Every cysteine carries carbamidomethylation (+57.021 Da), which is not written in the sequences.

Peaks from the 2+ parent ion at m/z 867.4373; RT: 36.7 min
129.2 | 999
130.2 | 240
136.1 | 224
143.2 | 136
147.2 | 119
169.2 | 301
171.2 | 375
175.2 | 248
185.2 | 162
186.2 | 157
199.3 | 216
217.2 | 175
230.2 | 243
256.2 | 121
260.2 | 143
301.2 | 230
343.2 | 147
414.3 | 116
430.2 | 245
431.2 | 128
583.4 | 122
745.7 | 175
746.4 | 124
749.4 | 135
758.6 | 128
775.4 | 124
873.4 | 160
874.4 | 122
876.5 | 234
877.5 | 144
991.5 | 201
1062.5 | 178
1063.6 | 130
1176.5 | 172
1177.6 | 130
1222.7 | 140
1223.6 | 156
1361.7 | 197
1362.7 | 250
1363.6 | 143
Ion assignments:
m/z 175.2: y1 +R
m/z 775.4: y6
m/z 876.5: y7 +T
m/z 991.5: y8 +D
m/z 1062.5: y9 +A
m/z 1176.5: y10 +N
m/z 1361.7: y12 +GQ
m/z 745.7: y13^2+ +K
m/z 430.2: b4
m/z 217.2: a2
m/z 877.5: y7 13C
m/z 1063.6: y9 13C
m/z 1177.6: y10 13C
Hits: {"LMKGQNADTEINMIR": 0.99}
Modified residues: none; Formula: C71H124N22O24S2; Calculated mass: 1732.8600 Da; Precursor mass error: +0.0 ppm; Explained intensity: 30%; Cleavages seen: 9 of 14; Precursor neutral mass: 1732.860 Da; Residues whose order the peaks leave open: L1-M2, E10-I14

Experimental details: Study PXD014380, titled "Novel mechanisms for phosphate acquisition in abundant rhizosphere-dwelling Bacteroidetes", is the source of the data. Sample source (organism): Flavobacterium sp. 316. Sample conditions: strain: DSM2064 (UW101); treatment: phosphate deplete; dose: 50 µM KH2PO4; medium: Minimal A medium with glucose. Proteolysis: trypsin. Instrument for these spectra: Orbitrap Fusion ETD. Low-resolution MS/MS; allow 0.5 m/z on fragment masses.